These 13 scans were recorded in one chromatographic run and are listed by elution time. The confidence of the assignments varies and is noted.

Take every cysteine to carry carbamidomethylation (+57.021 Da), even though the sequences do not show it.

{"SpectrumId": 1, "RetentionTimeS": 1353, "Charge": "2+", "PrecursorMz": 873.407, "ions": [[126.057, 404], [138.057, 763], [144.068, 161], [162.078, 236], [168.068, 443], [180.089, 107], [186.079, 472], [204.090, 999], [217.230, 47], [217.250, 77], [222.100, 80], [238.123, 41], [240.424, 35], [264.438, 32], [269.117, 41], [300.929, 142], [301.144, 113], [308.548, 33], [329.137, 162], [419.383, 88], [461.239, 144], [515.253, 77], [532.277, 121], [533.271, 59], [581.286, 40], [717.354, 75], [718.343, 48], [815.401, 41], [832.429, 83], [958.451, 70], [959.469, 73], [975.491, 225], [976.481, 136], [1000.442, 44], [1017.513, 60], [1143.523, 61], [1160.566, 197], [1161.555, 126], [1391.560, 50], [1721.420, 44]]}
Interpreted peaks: none made
Leading candidate: no confident match

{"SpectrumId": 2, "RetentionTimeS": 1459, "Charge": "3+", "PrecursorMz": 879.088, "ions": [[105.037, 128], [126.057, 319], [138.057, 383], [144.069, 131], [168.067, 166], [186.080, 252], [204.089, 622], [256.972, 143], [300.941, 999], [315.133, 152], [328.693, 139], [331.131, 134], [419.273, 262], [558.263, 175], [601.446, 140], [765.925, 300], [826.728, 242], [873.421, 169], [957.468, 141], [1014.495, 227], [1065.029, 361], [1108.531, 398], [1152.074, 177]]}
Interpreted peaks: none made
Leading candidate: unidentified

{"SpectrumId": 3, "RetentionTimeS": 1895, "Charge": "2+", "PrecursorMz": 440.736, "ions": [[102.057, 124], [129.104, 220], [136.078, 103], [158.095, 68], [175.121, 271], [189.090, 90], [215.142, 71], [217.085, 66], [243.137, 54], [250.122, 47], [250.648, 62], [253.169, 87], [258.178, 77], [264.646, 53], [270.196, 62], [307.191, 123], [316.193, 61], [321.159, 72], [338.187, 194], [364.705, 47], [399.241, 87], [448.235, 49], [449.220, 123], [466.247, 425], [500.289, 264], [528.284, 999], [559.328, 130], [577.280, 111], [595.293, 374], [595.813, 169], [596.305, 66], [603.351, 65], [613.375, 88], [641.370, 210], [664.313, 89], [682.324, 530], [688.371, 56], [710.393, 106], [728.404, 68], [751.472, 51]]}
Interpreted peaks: imm(Y) (136.08); y1-NH3 (158.10); y1 (175.12); a2 (250.12); y5 (603.35)
Leading candidate: NYVIESR (confidence 0.30)

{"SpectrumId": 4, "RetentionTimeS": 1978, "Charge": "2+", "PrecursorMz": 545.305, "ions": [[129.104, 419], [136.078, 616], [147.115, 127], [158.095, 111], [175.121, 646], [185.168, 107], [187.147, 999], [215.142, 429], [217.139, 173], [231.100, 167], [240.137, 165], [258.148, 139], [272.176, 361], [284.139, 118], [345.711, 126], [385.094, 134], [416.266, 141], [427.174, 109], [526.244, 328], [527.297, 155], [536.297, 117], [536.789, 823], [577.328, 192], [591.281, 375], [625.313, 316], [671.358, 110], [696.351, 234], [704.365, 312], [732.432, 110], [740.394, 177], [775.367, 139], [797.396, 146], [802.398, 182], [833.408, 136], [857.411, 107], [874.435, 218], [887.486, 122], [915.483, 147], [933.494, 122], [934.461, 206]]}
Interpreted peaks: y1-NH3 (158.10); y1 (175.12); precursor-H2O^2+ (536.30); precursor-NH3^2+ (536.79); b7 (671.36); b8 (802.40); a9 (887.49); b9 (915.48); y9 (933.49)
Leading candidate: RIGEGASMLR (confidence 0.80)

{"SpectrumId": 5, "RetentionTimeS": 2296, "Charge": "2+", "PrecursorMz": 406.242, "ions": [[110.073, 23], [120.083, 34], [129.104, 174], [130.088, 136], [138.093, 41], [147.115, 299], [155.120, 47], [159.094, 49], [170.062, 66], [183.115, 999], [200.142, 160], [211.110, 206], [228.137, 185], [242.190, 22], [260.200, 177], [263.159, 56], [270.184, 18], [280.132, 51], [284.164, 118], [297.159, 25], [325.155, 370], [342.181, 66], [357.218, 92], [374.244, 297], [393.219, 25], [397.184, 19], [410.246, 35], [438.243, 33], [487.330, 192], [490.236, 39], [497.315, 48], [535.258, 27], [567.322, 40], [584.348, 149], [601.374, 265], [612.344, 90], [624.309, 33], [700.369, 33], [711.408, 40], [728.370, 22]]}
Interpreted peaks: none made
Leading candidate: unassigned

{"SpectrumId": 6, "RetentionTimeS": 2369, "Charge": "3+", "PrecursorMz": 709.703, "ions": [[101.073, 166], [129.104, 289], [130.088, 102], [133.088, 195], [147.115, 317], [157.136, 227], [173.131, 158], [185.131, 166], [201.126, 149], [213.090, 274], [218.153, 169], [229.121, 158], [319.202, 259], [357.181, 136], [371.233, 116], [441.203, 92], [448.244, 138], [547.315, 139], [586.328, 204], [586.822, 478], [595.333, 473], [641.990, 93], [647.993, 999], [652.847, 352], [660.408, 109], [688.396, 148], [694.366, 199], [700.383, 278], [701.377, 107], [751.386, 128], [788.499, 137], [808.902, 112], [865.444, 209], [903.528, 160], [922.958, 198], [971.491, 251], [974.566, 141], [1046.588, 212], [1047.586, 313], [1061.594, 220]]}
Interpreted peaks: none made
Leading candidate: unassigned

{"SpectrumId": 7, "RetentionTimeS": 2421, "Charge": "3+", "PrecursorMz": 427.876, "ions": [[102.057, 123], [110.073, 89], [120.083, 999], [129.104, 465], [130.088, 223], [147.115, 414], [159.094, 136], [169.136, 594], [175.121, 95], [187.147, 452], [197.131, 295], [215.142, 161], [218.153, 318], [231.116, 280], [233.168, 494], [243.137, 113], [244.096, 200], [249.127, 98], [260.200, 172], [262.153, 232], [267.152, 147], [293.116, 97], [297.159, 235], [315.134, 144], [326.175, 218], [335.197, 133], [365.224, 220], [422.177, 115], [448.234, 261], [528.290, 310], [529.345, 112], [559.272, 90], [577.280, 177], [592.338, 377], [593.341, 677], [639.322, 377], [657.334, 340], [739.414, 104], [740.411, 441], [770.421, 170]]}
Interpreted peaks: imm(H) (110.07); imm(F) (120.08); y1-NH3 (130.09); y1 (147.12); y2 (260.20); y6 (739.41)
Leading candidate: TM[+15.9949]M[+15.9949]FNIHDLK (confidence 0.90)
Matched intensity: 19%

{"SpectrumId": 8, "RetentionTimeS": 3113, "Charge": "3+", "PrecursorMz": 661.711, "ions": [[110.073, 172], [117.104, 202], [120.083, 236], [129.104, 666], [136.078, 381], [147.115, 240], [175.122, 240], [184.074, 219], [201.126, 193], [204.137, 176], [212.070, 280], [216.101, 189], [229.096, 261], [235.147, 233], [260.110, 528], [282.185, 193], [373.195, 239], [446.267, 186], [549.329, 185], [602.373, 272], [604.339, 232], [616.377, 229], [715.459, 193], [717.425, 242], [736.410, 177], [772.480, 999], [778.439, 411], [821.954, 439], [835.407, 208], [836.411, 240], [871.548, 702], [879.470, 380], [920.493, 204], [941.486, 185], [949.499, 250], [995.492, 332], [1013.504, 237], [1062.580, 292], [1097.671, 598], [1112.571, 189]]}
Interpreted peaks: y1 (175.12); y5 (602.37); y6 (715.46); y7 (772.48); y8 (871.55); b10-H2O (995.49); b10 (1013.50); b11 (1112.57)
Leading candidate: KVQTPDGEGTVVGLNLLSR (confidence 0.90)
Matched intensity: 26%

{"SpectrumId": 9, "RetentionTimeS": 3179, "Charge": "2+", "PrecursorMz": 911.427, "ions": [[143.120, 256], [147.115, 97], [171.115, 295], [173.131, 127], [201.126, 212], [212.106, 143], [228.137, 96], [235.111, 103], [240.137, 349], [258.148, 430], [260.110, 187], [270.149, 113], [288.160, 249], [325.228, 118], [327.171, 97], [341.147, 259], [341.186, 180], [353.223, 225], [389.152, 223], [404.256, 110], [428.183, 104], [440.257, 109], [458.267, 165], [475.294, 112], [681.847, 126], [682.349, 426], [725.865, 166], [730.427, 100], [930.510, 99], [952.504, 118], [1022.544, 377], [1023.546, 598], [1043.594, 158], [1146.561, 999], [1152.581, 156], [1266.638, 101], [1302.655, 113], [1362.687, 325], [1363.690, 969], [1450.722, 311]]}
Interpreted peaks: b2 (260.11); b3 (389.15); y10 (1146.56); y12 (1302.66)
Leading candidate: MQEMGVPMEIGEDSIR (confidence 0.90)
Matched intensity: 16%

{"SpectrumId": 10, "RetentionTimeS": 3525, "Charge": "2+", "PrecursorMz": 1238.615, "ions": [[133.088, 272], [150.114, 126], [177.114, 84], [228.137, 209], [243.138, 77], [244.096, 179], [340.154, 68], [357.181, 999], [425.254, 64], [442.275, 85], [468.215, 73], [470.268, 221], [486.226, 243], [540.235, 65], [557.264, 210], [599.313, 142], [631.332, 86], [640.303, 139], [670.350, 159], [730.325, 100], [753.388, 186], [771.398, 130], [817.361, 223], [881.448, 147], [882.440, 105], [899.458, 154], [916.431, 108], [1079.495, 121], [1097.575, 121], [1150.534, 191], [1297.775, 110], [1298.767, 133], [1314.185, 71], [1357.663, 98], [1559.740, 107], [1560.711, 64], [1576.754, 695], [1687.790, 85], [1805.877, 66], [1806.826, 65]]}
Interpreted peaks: none made
Leading candidate: unassigned

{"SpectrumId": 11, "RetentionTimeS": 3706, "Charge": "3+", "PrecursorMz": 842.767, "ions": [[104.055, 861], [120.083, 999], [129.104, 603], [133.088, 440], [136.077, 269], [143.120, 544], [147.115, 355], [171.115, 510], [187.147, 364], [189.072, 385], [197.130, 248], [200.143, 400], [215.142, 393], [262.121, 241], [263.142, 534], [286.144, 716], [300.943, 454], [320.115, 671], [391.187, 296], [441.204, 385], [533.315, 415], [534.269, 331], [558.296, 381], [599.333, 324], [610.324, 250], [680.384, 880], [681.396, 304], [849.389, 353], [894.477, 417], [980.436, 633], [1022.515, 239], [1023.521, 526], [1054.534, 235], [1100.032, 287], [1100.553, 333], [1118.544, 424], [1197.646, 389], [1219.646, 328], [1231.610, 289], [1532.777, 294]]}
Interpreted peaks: imm(M) (104.06); imm(F) (120.08); y1-H2O (129.10); y1 (147.12); b2 (189.07); b3 (320.12); y10 (1197.65)
Leading candidate: MGMVFQNFNLFPHM[+15.9949]TVLENLK (confidence 0.85)
Matched intensity: 25%

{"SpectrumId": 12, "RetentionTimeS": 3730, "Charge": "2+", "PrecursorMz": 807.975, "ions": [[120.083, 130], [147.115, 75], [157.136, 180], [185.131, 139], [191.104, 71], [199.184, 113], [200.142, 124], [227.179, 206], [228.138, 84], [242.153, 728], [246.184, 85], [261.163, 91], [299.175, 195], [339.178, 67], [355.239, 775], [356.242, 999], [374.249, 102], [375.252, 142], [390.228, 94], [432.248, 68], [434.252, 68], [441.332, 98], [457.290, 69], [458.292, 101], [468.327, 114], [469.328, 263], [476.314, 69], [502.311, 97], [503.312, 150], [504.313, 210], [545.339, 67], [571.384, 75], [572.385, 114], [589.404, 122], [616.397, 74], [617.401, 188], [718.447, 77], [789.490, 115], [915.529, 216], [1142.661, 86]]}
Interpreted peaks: none made
Leading candidate: not identified

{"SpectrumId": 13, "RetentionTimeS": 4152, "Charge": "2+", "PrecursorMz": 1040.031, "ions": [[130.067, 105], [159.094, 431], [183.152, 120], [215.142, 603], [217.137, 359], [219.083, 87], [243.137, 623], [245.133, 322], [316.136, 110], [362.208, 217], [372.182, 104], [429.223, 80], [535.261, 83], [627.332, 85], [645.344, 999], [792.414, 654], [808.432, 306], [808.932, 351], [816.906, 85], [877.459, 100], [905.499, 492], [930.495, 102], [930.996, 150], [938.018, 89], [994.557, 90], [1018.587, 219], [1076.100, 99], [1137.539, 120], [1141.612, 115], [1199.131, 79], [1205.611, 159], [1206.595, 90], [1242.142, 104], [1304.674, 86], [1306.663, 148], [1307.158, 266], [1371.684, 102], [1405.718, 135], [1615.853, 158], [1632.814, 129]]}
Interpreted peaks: a2 (217.14); b2 (245.13); b4-H2O (429.22); y14^2+ (816.91); y14 (1632.81)
Leading candidate: IMTTPDIDLM[+15.9949]VLDVMMPK (confidence 0.25); else IMTTPDIDLMVLDVM[+15.9949]MPK (confidence 0.15); else IMTTPDIDLMVLDVMM[+15.9949]PK (confidence 0.15)
Localization is not certain.

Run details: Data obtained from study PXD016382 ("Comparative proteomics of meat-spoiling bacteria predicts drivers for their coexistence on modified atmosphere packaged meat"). Experimental condition: material: bacterial cells; medium: meat simulation medium; time: exponential growth phase. The sample was digested using trypsin. Data were collected with HCD fragmentation on Q Exactive HF-X.